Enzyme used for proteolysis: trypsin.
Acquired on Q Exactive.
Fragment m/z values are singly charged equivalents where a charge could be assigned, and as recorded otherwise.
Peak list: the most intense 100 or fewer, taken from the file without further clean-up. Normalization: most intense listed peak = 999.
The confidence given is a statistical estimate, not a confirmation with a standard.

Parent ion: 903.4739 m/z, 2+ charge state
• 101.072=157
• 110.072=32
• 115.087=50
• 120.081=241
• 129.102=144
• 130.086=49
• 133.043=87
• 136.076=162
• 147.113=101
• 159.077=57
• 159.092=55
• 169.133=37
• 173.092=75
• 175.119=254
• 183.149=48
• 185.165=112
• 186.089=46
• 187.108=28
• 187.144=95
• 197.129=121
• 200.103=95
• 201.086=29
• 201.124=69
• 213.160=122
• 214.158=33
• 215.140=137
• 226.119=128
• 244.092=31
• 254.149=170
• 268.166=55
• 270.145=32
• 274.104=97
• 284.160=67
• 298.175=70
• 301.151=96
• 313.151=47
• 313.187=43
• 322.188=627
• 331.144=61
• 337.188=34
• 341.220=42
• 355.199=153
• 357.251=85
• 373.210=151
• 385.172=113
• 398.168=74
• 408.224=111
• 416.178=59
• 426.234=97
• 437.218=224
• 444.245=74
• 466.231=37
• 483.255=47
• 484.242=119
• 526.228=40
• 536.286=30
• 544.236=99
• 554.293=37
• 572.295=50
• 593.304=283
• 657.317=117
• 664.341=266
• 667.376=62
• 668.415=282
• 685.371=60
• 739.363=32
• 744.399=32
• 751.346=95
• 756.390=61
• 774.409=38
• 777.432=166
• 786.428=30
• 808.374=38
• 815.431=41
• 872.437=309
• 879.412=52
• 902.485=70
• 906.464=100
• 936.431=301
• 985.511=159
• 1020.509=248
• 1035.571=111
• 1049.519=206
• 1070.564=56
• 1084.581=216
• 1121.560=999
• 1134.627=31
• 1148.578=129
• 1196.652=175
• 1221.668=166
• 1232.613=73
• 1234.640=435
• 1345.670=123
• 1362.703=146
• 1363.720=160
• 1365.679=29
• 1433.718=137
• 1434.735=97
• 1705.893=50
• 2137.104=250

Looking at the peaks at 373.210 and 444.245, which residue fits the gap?
The gap is 71.035, which matches alanine (A), residue mass 71.037.

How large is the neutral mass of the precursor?
Evaluating 2 × (m/z − 1.00728) gives 1804.933 Da.

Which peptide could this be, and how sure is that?
ASLTAQITNELAGVDFR
Chance of being right: 99%

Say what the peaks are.
101.072,imm Q
120.081,imm F
159.077,b2+
173.092,int. TA
175.119,y1+
187.144,int. LT-CO
197.129,int. LT-H2O
200.103,int. AQ
201.124,int. SL
215.140,int. LT
244.092,int. NE
254.149,b3-H2O+
301.151,int. TAQ
313.187,int. AQI
322.188,y2+
341.220,int. LAGV
355.199,b4-H2O+
373.210,b4+
426.234,b5-H2O+
437.218,y3+
444.245,b5+
536.286,y4+
554.293,b6-H2O+
572.295,b6+
593.304,y5+
664.341,y6+
667.376,b7-H2O+
777.432,y7+
786.428,b8+
815.431,y15-H2O++
906.464,y8+
1020.509,y9+
1121.560,y10+
1234.640,y11+
1345.670,y12-NH3+
1362.703,y12+
1433.718,y13+

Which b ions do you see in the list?
b2, b4, b5, b6 and b8.

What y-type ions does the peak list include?
y1, y2, y3, y4, y5, y6, y7, y8, y9, y10, y11, y12 and y13.

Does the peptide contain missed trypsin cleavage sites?
None present.